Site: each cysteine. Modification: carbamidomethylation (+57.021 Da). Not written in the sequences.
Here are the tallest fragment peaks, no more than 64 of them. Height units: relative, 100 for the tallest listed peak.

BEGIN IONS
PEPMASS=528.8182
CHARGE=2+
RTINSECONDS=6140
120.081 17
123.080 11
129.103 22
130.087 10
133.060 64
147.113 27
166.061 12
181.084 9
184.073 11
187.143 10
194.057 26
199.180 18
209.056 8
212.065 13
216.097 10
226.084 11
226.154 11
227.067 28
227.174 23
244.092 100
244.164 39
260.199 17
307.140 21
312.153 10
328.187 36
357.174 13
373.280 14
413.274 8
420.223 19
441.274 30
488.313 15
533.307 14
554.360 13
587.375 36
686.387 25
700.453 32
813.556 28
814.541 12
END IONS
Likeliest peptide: DQLIVN[+0.9840]LLK (prob. 0.99)
Modified residues: deamidation on N6
Chemical formula: C48H85N11O15
Theoretical neutral mass: 1055.6227 Da
Intensity explained: 54%
Bonds covered: 7 of 8
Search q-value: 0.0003
Residues whose order the peaks leave open: D1-Q2
Explained peaks: y1 = 147.113 | y2 = 260.199 | y3 = 373.280 | y4 = 488.313 | y5 = 587.375 | y6 = 700.453 | y7 = 813.556 | b2 = 244.092 | b3 = 357.174 | y1-H2O = 129.103 | y1-NH3 = 130.087 | b2-H2O = 226.084 | b2-NH3 = 227.067 | a2 = 216.097 | internal LI-CO = 199.180 | internal LI = 227.174 | internal IVN[+0.9840] = 328.187

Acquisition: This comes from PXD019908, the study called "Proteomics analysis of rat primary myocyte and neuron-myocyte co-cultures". Material from Rattus norvegicus was analysed. Experimental condition: material: neonatal cardiomyocyte and sympathetic neuron co-culture cells; treatment: co-culture with sympathetic stellate neurons. The enzyme used for digestion was trypsin. The data come from Q Exactive.